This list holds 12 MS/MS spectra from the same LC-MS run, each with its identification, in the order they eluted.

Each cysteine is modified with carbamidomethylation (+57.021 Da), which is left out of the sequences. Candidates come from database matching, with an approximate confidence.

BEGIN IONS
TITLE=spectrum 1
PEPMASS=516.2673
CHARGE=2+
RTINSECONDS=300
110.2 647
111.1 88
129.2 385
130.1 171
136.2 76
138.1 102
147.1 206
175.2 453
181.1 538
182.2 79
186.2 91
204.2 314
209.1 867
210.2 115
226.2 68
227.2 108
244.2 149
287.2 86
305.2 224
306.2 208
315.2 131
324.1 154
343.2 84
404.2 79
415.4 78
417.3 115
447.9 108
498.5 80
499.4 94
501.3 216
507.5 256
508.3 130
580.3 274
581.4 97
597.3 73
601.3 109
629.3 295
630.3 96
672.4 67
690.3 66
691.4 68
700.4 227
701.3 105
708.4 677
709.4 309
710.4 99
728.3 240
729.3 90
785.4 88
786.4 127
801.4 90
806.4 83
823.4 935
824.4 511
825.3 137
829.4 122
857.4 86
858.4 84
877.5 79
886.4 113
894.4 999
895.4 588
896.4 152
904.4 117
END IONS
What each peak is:
y_1 +R: 175.2
y_3 +IE: 417.3
y_4 +Y: 580.3
y_5 +K: 708.4
y_6 +D: 823.4
y_7 +A: 894.4
y_7²⁺: 447.9
b_2 +HA: 209.1
b_3 +D: 324.1
b_6 +KYI: 728.3
b_7 +E: 857.4
y_5-H2O: 690.3
y_5-NH3: 691.4
y_6-NH3: 806.4
y_7-NH3: 877.5
b_5-H2O: 597.3
a_2: 181.1
a_6: 700.4
a_7: 829.4
prec-H2O²⁺: 507.5
Imm-Y: 136.2
y_4 M+1: 581.4
y_5 M+1: 709.4
b_6 M+1: 729.3
y_6 M+1: 824.4
y_7 M+1: 895.4
Peptide: HADKYIER - 99%

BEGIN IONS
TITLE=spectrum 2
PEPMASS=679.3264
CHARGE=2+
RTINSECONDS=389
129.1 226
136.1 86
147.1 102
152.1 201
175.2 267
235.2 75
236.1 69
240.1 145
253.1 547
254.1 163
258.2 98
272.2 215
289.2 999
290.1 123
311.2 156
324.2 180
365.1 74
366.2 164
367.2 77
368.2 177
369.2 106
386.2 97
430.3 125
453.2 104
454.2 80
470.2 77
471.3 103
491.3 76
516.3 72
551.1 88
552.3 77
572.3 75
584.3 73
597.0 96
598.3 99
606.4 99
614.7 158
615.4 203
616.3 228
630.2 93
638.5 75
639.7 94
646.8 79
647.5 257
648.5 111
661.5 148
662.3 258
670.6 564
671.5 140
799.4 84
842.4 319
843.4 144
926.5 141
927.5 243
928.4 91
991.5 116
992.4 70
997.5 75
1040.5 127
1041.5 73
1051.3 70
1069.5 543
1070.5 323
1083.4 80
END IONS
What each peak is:
y_1 +R: 175.2
y_2 +N: 289.2
y_4 +SD: 491.3
y_5 +R: 647.5
y_7²⁺ +PD: 430.3
y_10²⁺ +AGI: 551.1
b_2 +EQ: 258.2
b_4 +AG: 386.2
b_10: 1069.5
y_2-NH3: 272.2
y_7-NH3: 842.4
y_10-NH3: 1083.4
b_2-H2O: 240.1
b_3-H2O: 311.2
b_4-H2O: 368.2
b_10-H2O: 1051.3
a_5: 471.3
prec-H2O²⁺: 670.6
y_5 M+1: 648.5
y_7-NH3 M+1: 843.4
b_10 M+1: 1070.5
Peptide: EQAGIPDRSDNR - 99%

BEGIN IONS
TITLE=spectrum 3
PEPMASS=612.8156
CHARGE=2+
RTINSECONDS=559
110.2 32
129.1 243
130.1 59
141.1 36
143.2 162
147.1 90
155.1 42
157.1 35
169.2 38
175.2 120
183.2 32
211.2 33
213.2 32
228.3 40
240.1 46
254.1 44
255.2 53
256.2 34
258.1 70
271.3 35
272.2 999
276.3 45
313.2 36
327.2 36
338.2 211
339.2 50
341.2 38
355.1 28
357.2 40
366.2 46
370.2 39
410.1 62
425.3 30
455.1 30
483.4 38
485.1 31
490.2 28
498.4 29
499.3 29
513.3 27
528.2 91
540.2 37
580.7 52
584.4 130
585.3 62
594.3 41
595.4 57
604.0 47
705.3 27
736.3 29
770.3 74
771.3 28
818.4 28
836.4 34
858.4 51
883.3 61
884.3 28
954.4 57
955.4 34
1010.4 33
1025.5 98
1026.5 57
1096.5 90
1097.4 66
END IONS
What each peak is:
y_1 +R: 175.2
y_2 +Y: 338.2
y_4 +SD: 540.2
y_6 +TE: 770.3
y_7 +L: 883.3
y_8 +A: 954.4
y_9 +A: 1025.5
y_9²⁺: 513.3
y_10 +A: 1096.5
b_3 +KAA: 271.3
y_1-H2O: 157.1
b_2-NH3: 183.2
b_3-NH3: 254.1
y_6 M+1: 771.3
y_7 M+1: 884.3
y_8 M+1: 955.4
y_9 M+1: 1026.5
y_10 M+1: 1097.4
Peptide: KAAALTESDYR - 99%

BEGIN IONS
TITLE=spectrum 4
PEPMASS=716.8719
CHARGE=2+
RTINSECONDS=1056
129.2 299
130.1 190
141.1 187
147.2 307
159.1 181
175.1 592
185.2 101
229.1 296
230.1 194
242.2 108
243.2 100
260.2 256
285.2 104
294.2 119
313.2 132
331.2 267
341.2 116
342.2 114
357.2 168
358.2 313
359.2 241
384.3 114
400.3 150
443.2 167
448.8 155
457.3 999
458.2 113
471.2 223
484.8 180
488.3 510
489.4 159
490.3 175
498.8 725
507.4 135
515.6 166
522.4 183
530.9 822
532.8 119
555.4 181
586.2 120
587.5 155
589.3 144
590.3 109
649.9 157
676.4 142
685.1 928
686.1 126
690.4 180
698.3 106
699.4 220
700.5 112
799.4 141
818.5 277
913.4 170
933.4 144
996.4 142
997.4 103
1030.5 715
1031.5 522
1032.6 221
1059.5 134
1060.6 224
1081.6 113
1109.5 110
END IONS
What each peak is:
y_1 +K: 147.2
y_2 +L: 260.2
b_2 +HR: 294.2
b_3 +Y: 457.3
b_4 +E: 586.2
b_6 +VN: 799.4
b_7 +N: 913.4
b_8 +M[+15.9949]: 1060.6
b_8²⁺: 530.9
y_1-H2O: 129.2
y_2-H2O: 242.2
b_3 M+1: 458.2
Peptide: HRYEVNNM[+15.9949]LLK - 99%

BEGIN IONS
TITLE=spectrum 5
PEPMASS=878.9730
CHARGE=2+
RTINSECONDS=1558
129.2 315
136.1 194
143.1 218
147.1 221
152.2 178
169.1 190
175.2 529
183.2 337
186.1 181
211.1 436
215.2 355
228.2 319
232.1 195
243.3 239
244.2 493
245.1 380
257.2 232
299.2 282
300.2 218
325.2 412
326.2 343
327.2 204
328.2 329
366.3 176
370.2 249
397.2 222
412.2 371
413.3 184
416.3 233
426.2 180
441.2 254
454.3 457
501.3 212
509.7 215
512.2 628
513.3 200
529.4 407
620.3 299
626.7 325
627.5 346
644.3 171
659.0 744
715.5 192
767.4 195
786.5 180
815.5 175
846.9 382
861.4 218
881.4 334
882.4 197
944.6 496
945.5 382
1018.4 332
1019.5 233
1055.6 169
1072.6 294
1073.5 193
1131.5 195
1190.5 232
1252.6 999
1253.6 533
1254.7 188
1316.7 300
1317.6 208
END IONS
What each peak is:
y_1 +R: 175.2
y_3 +IK: 416.3
y_4 +I: 529.4
y_5 +D: 644.3
y_6 +A: 715.5
y_7 +A: 786.5
y_9 +GT: 944.6
y_10 +Q: 1072.6
y_12 +PM[+15.9949]: 1316.7
y_12²⁺: 659.0
b_2 +AA: 143.1
b_4 +IN: 370.2
b_5 +A: 441.2
y_10-NH3: 1055.6
a_3: 228.2
y_9 M+1: 945.5
y_10 M+1: 1073.5
y_12 M+1: 1317.6
Peptide: AAINAPM[+15.9949]QGTAADIIKR - 99%

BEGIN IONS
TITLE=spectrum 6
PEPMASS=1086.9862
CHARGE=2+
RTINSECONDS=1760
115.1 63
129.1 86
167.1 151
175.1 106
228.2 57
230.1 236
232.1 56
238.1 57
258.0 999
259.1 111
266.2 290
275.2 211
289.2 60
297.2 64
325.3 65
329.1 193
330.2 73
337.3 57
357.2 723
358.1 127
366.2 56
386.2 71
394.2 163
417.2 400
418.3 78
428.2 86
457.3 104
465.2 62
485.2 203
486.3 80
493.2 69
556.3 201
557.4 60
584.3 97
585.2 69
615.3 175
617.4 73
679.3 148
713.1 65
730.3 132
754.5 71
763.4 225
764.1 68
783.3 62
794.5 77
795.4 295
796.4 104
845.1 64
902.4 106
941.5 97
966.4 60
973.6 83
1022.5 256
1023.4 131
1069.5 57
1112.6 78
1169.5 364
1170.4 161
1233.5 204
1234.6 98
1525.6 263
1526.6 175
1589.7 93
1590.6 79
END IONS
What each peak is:
y_1 +R: 175.1
y_2 +N: 289.2
y_3 +K: 417.2
y_5 +M[+15.9949]D: 679.3
y_6 +D: 794.5
y_8 +GD: 966.4
y_11 +GPL: 1233.5
y_11²⁺: 617.4
y_15: 1589.7
y_15²⁺: 795.4
y_16²⁺ +V: 845.1
y_18²⁺ +PC: 973.6
b_2 +AG: 129.1
b_3 +V: 228.2
b_4 +P: 325.3
b_5 +C: 485.2
b_6 +V: 584.3
a_4: 297.2
a_5: 457.3
a_6: 556.3
y_3 M+1: 418.3
b_5 M+1: 486.3
y_11 M+1: 1234.6
y_15 M+1: 1590.6
Peptide: AGVPCVPGSDGPLGDDM[+15.9949]DKNR - 99%

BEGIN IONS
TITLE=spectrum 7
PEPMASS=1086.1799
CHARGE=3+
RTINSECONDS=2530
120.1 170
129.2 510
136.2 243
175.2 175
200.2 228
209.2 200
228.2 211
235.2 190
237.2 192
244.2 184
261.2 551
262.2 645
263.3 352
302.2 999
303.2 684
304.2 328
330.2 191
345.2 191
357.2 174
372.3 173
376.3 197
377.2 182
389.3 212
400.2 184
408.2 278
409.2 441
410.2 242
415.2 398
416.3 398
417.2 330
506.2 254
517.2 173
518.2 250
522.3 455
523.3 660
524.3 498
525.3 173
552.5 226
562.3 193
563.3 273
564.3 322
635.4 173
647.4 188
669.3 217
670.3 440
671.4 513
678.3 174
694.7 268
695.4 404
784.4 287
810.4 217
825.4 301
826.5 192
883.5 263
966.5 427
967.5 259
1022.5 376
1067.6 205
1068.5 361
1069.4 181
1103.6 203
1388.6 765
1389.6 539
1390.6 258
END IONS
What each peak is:
y_1 +R: 175.2
y_3 +TI: 389.3
y_4 +E: 518.2
y_5 +E: 647.4
y_6 +Y: 810.4
y_8 +GV: 966.5
y_9 +H: 1103.6
y_9²⁺: 552.5
y_12 +PST: 1388.6
y_17³⁺: 671.4
b_2 +AK: 200.2
b_4 +AE: 400.2
b_11-H2O: 1067.6
y_3-NH3 or a_4: 372.3
b_20-H2O²⁺ or b_11-NH3: 1068.5
Imm-Y: 136.2
y_8 M+1: 967.5
y_12 M+1: 1389.6
Peptide: AKAEQAGDNLSCIM[+15.9949]VTYPSTHGVYEETIR - 90%

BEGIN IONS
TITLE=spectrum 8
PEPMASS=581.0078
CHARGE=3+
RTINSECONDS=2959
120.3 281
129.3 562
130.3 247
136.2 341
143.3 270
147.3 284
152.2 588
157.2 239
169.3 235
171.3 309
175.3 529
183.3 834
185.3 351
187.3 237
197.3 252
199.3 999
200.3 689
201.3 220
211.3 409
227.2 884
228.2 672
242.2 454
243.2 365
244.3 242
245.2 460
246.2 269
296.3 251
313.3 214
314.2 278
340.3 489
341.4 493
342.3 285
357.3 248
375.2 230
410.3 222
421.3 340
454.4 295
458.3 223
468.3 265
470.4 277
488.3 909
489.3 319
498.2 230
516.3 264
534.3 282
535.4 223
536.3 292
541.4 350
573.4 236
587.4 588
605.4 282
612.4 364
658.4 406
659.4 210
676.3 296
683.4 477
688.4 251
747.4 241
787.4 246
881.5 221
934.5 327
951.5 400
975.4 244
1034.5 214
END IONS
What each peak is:
y_1 +R: 175.3
y_3 +VM[+15.9949]: 421.3
y_3²⁺: 211.3
y_4 +I: 534.3
y_5 +A: 605.4
y_6 +A: 676.3
y_7 +A: 747.4
b_2 +AG: 129.3
b_3 +I: 242.2
b_4 +A: 313.3
b_5 +P: 410.3
b_9: 881.5
b_10²⁺ +L: 498.2
y_5-H2O: 587.4
y_6-H2O: 658.4
y_1-H2O or b_4²⁺: 157.2
y_6-H2O M+1: 659.4
Peptide: AGIAPIKETLAAAIVM[+15.9949]R - 99%

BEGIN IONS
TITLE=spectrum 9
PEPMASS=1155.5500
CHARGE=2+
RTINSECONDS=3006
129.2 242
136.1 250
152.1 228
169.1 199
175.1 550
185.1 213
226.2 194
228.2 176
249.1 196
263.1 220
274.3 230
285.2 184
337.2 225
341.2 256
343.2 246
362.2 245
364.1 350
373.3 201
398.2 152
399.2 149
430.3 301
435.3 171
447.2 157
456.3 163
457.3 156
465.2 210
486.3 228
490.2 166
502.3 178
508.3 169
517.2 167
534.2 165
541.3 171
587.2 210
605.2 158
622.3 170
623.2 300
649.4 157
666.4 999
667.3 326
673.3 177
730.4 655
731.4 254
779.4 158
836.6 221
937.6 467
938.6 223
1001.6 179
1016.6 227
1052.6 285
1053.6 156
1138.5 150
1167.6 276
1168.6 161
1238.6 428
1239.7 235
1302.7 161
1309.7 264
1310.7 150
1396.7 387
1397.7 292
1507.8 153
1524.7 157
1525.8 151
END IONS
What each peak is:
y_1 +R: 175.1
y_2 +V: 274.3
y_3 +V: 373.3
y_4 +L: 486.3
y_6 +PM[+15.9949]: 730.4
y_9 +TGL: 1001.6
y_12 +ADD: 1302.7
b_5: 508.3
b_6 +D: 623.2
b_9 +VQS: 937.6
b_13: 1309.7
b_4-H2O: 343.2
b_5-H2O: 490.2
b_6-H2O: 605.2
y_6 M+1: 731.4
b_9 M+1: 938.6
b_13 M+1: 1310.7
Peptide: ASTTM[+15.9949]DVQSAADDTGLPM[+15.9949]LVVR - 90%

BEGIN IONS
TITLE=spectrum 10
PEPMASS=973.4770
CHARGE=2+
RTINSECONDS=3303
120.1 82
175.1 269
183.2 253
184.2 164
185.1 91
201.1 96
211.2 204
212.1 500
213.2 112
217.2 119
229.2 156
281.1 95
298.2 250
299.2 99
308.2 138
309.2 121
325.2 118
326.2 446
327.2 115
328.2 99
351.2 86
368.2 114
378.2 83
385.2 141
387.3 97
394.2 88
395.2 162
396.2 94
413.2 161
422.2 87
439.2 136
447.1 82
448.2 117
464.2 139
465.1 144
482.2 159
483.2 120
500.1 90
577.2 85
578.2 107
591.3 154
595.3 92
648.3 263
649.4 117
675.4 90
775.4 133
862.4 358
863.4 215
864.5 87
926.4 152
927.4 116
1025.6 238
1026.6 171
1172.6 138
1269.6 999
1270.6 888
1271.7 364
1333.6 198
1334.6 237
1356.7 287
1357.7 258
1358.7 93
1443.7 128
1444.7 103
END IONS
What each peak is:
y_1 +R: 175.1
y_3 +LV: 387.3
y_5 +GF: 591.3
y_8 +STM[+15.9949]: 926.4
y_11 +PFY: 1333.6
b_2 +LP: 211.2
b_3 +N: 325.2
b_4 +N: 439.2
b_3-NH3: 308.2
b_4-NH3: 422.2
b_6-H2O: 595.3
a_2: 183.2
Imm-F: 120.1
y_8 M+1: 927.4
Peptide: LPNNSSPFYSTM[+15.9949]GFLVR - 90%

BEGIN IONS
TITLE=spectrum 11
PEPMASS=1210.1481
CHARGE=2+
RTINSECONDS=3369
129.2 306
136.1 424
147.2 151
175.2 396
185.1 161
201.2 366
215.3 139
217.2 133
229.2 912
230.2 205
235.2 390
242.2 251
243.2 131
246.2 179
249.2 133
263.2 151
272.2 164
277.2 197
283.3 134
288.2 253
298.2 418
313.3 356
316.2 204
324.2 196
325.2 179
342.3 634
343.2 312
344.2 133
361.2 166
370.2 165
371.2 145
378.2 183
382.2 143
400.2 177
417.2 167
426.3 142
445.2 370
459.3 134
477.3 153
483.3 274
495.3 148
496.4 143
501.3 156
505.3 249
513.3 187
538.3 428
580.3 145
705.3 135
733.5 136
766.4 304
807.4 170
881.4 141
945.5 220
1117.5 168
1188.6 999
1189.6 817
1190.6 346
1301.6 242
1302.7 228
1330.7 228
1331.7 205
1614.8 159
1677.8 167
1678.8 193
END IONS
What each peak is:
y_1 +R: 175.2
y_2 +L: 288.2
y_3 +E: 417.2
y_4 +Y: 580.3
y_6 +NI: 807.4
y_10: 1188.6
y_11 +L: 1301.6
b_2 +EV: 229.2
b_3 +I: 342.3
b_4 +Y: 505.3
y_3-NH3: 400.2
b_3-H2O: 324.2
a_2: 201.2
a_4: 477.3
Imm-Y: 136.1
y_10 M+1: 1189.6
y_11 M+1: 1302.7
Peptide: EVIYVDSPSKLPAVNNIYELR - 98%

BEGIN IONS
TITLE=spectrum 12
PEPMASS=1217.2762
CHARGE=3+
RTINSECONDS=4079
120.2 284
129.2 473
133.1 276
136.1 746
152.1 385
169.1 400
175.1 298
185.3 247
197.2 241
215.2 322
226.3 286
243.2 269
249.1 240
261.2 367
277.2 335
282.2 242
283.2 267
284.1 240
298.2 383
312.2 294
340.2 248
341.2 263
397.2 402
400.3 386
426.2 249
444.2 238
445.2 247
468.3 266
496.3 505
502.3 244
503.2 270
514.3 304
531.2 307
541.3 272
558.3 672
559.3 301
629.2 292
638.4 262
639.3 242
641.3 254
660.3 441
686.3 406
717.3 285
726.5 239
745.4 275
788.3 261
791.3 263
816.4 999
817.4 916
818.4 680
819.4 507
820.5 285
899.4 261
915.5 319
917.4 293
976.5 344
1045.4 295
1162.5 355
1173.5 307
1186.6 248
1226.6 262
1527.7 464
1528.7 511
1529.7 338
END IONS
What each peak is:
y_1 +N: 133.1
y_3 +SG: 277.2
y_6 +PAL: 558.3
y_7 +K: 686.3
y_9 +DN: 915.5
b_5: 531.2
b_6 +E: 660.3
b_7 +G: 717.3
b_8 +V: 816.4
b_9 +T: 917.4
b_10 +Q: 1045.4
b_11 +Q: 1173.5
y_5-NH3: 444.2
y_6-NH3: 541.3
y_12-NH3: 1226.6
b_9-H2O: 899.4
a_5: 503.2
a_8: 788.3
Imm-F: 120.2
y_6 M+1: 559.3
Peptide: [-17.0265]-QQPGHEGVTQQTLTLTFNSSGVLTNIDNKPALSGN - 90%

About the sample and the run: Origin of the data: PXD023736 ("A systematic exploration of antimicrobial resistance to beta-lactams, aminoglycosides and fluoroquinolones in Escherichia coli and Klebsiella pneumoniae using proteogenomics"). The sample was prepared from Escherichia coli. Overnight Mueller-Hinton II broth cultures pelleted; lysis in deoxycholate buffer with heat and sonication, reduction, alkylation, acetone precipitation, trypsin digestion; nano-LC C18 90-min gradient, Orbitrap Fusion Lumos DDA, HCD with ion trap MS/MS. Conditions of this sample: material: cell pellet; medium: Mueller-Hinton II broth; time: overnight culture. The protease here was trypsin. Fragment spectra were generated by HCD and measured on Orbitrap Fusion Lumos. Fragments were measured at unit resolution, so match them within 0.5 m/z.